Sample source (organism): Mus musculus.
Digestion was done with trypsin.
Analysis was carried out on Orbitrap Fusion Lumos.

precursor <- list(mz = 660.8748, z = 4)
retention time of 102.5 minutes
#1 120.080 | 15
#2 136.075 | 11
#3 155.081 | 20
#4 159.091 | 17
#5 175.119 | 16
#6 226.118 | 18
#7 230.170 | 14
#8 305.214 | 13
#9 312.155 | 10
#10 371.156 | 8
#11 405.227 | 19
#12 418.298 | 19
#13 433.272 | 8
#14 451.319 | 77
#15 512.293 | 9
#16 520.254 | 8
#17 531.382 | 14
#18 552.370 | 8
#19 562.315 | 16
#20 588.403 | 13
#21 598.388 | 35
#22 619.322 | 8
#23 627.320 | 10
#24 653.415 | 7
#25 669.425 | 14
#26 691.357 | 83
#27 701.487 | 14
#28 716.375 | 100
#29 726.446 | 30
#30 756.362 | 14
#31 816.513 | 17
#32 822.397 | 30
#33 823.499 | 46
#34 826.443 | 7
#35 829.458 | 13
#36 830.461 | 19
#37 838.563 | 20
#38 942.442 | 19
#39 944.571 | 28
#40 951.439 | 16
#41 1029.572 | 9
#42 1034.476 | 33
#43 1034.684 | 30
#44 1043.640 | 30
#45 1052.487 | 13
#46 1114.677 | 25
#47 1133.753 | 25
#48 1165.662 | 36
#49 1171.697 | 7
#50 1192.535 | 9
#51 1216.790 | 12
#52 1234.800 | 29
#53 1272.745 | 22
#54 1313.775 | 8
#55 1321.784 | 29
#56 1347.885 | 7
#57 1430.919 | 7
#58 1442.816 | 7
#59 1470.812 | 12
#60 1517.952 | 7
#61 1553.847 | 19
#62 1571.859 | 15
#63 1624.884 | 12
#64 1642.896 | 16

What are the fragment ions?
136.075 (imm(Y)) | 159.091 (imm(W)) | 175.119 (y(1)) | 305.214 (tag ion) | 512.293 (y(4)) | 627.320 (y(5)) | 756.362 (y(6)) | 838.563 (b(2)) | 942.442 (y(7)) | 1034.684 (b(4)) | 1133.753 (b(5)) | 1192.535 (y(9)) | 1216.790 (b(6)-H2O) | 1234.800 (b(6)) | 1347.885 (b(7)) | 1430.919 (b(8)-H2O) | 1517.952 (b(9)-H2O)

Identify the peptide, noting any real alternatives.
(+304.21)-TK(+304.21)PVVTLTSYWEDISHR (good, 90%)

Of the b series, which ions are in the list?
b2, b4, b5, b6 and b7.

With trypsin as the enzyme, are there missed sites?
Count: 0.